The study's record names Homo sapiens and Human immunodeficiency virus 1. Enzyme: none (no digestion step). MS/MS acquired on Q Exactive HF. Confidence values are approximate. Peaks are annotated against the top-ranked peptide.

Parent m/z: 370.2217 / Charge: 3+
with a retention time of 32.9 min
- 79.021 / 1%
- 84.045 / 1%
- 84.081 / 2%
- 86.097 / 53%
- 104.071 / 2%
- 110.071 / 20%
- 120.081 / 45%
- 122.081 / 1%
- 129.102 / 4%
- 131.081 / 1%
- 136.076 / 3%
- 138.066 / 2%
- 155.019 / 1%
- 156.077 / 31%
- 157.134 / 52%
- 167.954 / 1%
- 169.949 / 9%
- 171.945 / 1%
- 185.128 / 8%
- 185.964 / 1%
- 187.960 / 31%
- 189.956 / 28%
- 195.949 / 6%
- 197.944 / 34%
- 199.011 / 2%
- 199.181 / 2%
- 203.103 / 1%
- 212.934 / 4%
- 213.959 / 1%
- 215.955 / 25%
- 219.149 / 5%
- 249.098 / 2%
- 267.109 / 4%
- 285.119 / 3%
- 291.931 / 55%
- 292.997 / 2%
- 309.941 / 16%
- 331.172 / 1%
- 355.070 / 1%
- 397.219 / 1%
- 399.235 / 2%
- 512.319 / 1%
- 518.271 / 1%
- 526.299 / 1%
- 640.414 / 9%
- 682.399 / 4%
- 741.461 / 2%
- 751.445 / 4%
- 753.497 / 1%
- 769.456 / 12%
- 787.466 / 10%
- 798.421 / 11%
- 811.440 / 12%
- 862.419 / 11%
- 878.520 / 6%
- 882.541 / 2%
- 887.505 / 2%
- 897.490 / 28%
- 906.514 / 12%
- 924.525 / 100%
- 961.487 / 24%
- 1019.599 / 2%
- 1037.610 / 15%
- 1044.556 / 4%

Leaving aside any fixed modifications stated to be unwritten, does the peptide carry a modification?
The answer is no.

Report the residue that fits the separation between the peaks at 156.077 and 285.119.
Here the gap is 129.042, a match for glutamate (E) with its residue mass of 129.043.

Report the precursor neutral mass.
Multiplying (m/z − 1.00728) by 3 gives a neutral mass of 1107.643 Da.

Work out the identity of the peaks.
- imm E-H2O, 84.045
- imm K-NH3, 84.081
- imm L/I, 86.097
- imm H, 110.071
- y(1)-H2O, 138.066
- y(1), 156.077
- a(2), 157.134
- b(2), 185.128
- y(2)-H2O, 267.109
- y(2), 285.119
- y(6)-H2O++, 397.219
- int(IER), 399.235
- int(IIER), 512.319
- y(4), 526.299
- y(5), 682.399
- y(6), 811.440
- y(7)-H2O, 906.514
- y(7), 924.525
- y(8)-H2O, 1019.599
- y(8), 1037.610

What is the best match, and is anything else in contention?
AIIERLKEH, confident, 99%

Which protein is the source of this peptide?
Adenylate cyclase type 7 (ADCY7, P51828, Homo sapiens), residues 248 to 256.

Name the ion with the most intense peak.
At m/z 924.525: y(7), corresponding to the last 7 residues (IERLKEH), charge 1+.

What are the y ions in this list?
y1, y2, y4, y5, y6, y7 and y8.